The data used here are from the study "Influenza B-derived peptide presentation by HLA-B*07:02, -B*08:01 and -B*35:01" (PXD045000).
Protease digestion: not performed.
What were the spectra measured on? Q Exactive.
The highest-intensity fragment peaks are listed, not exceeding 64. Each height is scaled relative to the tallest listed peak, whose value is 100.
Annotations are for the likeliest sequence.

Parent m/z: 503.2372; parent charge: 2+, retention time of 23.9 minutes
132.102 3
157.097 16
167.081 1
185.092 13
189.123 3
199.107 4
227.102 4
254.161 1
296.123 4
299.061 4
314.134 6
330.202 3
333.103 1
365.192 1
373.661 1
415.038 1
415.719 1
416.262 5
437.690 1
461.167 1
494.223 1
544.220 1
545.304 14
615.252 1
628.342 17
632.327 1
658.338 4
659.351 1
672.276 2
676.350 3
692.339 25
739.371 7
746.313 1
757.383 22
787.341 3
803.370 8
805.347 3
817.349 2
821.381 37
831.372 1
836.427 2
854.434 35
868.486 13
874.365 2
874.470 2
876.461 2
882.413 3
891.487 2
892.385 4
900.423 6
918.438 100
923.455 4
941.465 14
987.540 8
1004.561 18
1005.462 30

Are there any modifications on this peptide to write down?
Yes: oxidation on M4.

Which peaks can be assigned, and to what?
{"918.438": "y8", "821.381": "y7", "854.434": "y8-CH4SO", "1005.462": "precursor", "692.339": "y6", "757.383": "y7-CH4SO", "628.342": "y6-CH4SO", "157.097": "a2", "545.304": "y5", "185.092": "b2", "803.370": "y7-H2O", "900.423": "y8-H2O", "314.134": "b3", "416.262": "y4", "227.102": "PE internal", "199.107": "PE-CO internal", "296.123": "b3-H2O", "132.102": "y1", "189.123": "y2", "817.349": "b7", "874.365": "b8", "437.690": "b8^2", "746.313": "b6", "167.081": "b2-H2O", "373.661": "b6^2", "461.167": "b4"}

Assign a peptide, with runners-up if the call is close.
SPEM(ox)ERAGL
Confidence in the match: 99%

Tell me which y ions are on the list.
y1, y2, y4, y5, y6, y7 and y8.

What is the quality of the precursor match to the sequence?
The mass error is +0.2 ppm, as the calculated m/z is 503.2371.

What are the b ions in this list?
b2, b3, b4, b6, b7 and b8.